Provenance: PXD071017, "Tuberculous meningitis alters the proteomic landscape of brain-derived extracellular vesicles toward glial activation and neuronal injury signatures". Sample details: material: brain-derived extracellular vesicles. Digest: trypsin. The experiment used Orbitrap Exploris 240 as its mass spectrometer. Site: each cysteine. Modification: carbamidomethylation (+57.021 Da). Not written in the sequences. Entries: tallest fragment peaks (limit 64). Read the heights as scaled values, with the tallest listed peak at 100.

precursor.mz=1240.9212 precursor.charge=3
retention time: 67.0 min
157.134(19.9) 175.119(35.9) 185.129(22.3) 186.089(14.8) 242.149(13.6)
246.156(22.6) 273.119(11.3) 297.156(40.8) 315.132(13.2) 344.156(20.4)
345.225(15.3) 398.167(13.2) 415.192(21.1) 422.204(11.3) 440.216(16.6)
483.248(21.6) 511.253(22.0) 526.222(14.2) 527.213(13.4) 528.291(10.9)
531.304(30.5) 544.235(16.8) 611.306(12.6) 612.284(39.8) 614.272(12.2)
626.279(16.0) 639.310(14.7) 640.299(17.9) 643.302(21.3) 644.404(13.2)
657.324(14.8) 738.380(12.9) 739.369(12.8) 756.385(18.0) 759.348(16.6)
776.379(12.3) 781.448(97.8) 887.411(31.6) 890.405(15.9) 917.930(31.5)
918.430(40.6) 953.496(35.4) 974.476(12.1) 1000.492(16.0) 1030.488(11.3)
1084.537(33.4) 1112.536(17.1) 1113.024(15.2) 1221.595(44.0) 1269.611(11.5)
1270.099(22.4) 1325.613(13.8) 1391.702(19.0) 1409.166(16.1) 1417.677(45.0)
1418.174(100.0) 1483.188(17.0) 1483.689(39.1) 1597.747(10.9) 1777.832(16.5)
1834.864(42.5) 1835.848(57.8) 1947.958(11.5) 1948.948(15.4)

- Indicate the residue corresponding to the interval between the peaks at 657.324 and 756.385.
  Gap: 99.061 | Match: valine (V) | Residue mass: 99.068

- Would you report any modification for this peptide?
  No, none.

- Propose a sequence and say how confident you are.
  IAGTNAEVMPAQWEFQIGPCEGIHMGDHLWVAR (firm, 99%)

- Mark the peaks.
  157.134	a2
175.119	y1
185.129	b2
186.089	internal NA
242.149	b3
246.156	y2
273.119	internal GTN
297.156	internal PAQ
315.132	internal NAE
344.156	internal AGTN
345.225	y3
440.216	b5-NH3
511.253	b6-NH3
531.304	y4
611.306	y10++
639.310	b7-H2O
640.299	b7-NH3
657.324	b7
738.380	b8-H2O
739.369	b8-NH3
756.385	b8
759.348	internal PAQWEF
781.448	y6
917.930	y16++
918.430	y16++ M+1
953.496	y8
974.476	y17++
1084.537	y9
1221.595	y10
1269.611	y21++
1391.702	y12
1409.166	y24-NH3++
1417.677	y24++
1418.174	y24++ M+1
1483.188	y25++
1483.689	y25++ M+1
1777.832	y15
1834.864	y16
1947.958	y17
1948.948	y17 M+1

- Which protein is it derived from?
  Glutamine synthetase (GLUL, G1SW00), residues 190 to 222.

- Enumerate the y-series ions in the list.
  y1, y2, y3, y4, y6, y8, y9, y10, y12, y15, y16, y17, y21, y24 and y25.

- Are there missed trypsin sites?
  Count: 0.

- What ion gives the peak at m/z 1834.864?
  m/z 1834.864 = y16; the last 16 residues (GPCEGIHMGDHLWVAR), charge 1+.